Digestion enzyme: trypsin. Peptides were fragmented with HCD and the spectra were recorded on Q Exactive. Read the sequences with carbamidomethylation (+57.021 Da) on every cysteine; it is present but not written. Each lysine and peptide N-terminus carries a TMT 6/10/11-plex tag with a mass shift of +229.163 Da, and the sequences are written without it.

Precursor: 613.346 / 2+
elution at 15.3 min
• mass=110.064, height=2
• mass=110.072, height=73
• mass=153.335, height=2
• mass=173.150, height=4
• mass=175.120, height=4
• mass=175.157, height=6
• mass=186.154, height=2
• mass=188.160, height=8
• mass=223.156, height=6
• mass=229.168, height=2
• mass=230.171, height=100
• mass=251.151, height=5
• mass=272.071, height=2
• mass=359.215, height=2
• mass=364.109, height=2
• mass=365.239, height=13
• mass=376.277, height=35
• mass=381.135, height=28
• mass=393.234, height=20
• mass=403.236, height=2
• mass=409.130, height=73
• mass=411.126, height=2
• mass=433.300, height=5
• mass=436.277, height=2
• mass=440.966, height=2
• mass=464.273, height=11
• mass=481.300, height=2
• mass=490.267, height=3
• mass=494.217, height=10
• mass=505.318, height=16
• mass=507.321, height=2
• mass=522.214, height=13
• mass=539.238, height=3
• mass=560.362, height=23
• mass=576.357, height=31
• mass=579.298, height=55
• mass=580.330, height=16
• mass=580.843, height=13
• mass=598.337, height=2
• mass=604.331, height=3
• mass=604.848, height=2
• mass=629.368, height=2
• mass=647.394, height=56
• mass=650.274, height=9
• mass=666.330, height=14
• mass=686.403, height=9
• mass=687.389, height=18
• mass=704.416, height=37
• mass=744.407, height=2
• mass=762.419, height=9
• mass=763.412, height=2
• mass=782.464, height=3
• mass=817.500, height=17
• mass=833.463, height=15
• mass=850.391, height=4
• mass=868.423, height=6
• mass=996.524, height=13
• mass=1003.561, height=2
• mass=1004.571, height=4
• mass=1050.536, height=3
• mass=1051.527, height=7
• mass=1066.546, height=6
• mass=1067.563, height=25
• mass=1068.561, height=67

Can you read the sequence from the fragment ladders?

The precursor at m/z 613.346, charge 2+, has a neutral mass of 1224.677 Da.

y-ion series, C-terminus onward, starting at 19.018 (water plus a proton):
y1 376.277: +357.259 = K(+229.16)
y3 560.362: +184.085 = a gap that could be P + S
y4 647.394: +87.032 = S
y5 762.419: +115.025 = D
y6 833.463: +71.044 = A
Final y -> MH+: 392.22 = Y with the terminal +229.16

From a start of one proton (1.007), the b ions read from the N-terminal end:
b1 393.234: +392.227 = Y with the terminal +229.16
b2 464.273: +71.039 = A
b3 579.298: +115.025 = D
b4 666.330: +87.032 = S
Step from the last b ion to MH+ less water: 541.34 = a gap, not read here

These singly charged ions give only part of the sequence: YADS[184.085 Da]K.

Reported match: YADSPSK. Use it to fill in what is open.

184.085 = PS (calculated 184.085)
The peptide's calculated mass is 1224.676 Da.

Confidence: highly likely
Peak assignments: whole tag at 230.171; a1 at 365.239; y1 at 376.277; b1 at 393.234; a2 at 436.277; b2 at 464.273; y3 at 560.362; b3 at 579.298; y4 at 647.394; b4 at 666.330; y5-H2O at 744.407; y5 at 762.419; y6 at 833.463